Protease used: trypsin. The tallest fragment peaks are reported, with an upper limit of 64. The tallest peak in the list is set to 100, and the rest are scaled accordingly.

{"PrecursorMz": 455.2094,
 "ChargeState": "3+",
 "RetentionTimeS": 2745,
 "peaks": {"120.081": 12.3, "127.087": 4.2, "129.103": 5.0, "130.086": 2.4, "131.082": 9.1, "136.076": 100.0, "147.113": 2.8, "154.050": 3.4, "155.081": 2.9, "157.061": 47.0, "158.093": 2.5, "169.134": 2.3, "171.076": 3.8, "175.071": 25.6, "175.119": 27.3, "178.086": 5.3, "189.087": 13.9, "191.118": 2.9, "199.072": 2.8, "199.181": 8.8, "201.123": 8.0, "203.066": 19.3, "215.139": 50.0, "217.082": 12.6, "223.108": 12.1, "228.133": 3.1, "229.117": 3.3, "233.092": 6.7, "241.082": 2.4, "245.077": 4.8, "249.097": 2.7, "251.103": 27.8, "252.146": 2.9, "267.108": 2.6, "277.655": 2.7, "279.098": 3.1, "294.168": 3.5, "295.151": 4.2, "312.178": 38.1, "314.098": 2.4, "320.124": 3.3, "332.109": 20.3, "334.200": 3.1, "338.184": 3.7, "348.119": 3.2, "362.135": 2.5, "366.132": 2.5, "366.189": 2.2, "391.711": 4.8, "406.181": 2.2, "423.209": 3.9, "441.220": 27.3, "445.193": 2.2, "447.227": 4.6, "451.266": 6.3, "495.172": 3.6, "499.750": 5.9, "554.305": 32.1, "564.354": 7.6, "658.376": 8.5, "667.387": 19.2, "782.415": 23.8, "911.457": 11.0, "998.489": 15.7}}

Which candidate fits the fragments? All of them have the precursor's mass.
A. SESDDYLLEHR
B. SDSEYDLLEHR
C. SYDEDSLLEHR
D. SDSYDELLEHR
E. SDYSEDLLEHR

Select E (SDYSEDLLEHR). Matched b and y ions: 8 for A, 10 for B, 12 for C, 9 for D and 14 for E.

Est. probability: 99%
Fragment annotation: {"y1": 175.119, "y2": 312.178, "y3": 441.220, "y4": 554.305, "y4++": 277.655, "y5": 667.387, "y5++": 334.200, "y6": 782.415, "y6++": 391.711, "y7": 911.457, "y8": 998.489, "y8++": 499.750, "b2": 203.066, "b3": 366.132, "y1-NH3": 158.093, "y2-H2O": 294.168, "y2-NH3": 295.151, "y3-H2O": 423.209, "y7-H2O++": 447.227, "b3-H2O": 348.119, "a2": 175.071, "int. SE-CO": 189.087, "int. SE-H2O": 199.072, "int. DL-CO": 201.123, "int. SE": 217.082, "int. YS-CO": 223.108, "int. DL": 229.117, "int. YS-H2O": 233.092, "int. ED": 245.077, "int. EH-H2O": 249.097, "int. YS": 251.103, "int. EH": 267.108, "int. DY": 279.098, "int. SED-H2O": 314.098, "int. SED": 332.109, "int. SEDL": 445.193, "int. DYSE": 495.172, "Y immonium": 136.076}